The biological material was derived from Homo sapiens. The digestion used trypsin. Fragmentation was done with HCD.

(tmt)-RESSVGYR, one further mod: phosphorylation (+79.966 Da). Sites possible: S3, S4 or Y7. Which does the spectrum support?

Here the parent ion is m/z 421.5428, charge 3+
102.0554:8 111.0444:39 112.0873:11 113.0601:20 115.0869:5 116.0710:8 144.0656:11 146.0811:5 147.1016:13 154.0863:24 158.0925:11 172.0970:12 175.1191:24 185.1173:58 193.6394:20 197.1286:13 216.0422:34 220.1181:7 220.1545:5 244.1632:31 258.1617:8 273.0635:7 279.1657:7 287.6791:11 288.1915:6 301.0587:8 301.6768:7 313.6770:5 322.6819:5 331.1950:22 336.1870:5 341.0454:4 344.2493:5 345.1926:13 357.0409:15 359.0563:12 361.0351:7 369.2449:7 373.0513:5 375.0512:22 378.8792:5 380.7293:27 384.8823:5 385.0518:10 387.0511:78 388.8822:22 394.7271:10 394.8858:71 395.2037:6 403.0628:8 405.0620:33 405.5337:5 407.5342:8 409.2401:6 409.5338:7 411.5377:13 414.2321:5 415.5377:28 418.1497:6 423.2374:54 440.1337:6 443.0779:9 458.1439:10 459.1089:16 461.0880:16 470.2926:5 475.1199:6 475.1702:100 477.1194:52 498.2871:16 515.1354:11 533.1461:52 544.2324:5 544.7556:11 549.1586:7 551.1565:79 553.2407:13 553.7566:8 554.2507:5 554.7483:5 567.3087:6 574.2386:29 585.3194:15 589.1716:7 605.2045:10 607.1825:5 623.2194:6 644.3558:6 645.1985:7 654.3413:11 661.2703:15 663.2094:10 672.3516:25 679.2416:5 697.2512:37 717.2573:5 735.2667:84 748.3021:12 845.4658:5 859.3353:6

What is seen for b6^2+ at 423.2374, y3 at 475.1702 and y4 at 574.2386 fits Y7 and does not fit S4. With the modification on Y7 there is a fit to b6^2+ at 423.2374, y3 at 475.1702 and y4 at 574.2386; with it on S3 there is not. Position of the modification: Y7. Written out: (tmt)-RESSVGY(ph)R.

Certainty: 99%
Annotation: 102.0554 = immonium E | 112.0873 = immonium R-17 | 158.0925 = y1-17 | 175.1191 = y1 | 193.6394 = b1^2+ | 216.0422 = immonium Y(ph) | 258.1617 = b2^2+ | 301.6768 = b3^2+ | 336.1870 = b4-18^2+ | 345.1926 = b4^2+ | 388.8822 = precursor-98^3+ | 394.7271 = b5^2+ | 414.2321 = b6-18^2+ | 415.5377 = precursor-18^3+ | 418.1497 = y2 | 423.2374 = b6^2+ | 458.1439 = y3-17 | 475.1702 = y3 | 498.2871 = b2-17 | 544.7556 = b7^2+ | 574.2386 = y4 | 585.3194 = b3-17 | 661.2703 = y5 | 672.3516 = b4-17 | 748.3021 = y6 | 845.4658 = b6 | 859.3353 = y7-18